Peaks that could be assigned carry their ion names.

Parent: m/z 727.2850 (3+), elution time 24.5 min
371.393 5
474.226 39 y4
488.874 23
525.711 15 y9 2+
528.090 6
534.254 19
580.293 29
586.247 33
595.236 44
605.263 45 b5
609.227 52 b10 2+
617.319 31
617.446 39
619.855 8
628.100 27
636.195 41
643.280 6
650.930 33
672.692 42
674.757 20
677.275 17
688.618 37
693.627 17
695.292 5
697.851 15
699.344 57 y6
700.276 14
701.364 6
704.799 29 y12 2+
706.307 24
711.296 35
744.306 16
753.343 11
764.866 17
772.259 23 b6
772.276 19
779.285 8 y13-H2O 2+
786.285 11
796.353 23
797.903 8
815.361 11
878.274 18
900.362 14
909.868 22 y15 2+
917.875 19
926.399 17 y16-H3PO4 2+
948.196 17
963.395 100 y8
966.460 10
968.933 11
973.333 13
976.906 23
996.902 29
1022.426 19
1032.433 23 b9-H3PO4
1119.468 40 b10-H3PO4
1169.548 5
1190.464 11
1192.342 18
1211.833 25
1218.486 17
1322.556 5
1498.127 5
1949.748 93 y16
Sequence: TEMDKS[+79.9663]PFNSPS[+79.9663]PQDSPR 85%; or another sequence or form 15%
Modifications: phosphorylation on S6 and phosphorylation on S12 | Monoisotopic mass: 2178.8330 Da | Error: +0.1 ppm | Intensity explained: 37% | Backbone bonds with an ion: 8 of 17 | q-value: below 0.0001 | Taxon: Homo sapiens | Precursor neutral mass: 2178.833 Da | Residues whose order the peaks leave open: T1-E2, D4-K5, P7-N9, P11-S12, P13-Q14, D15-R18

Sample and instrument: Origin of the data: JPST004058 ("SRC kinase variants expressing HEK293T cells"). The specimen is from Homo sapiens. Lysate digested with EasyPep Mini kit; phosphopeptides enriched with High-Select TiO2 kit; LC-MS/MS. Sample details: strain: HEK293T; material: cell lysate; extract: TiO2 phosphopeptide enrichment. Proteins were proteolysed with trypsin.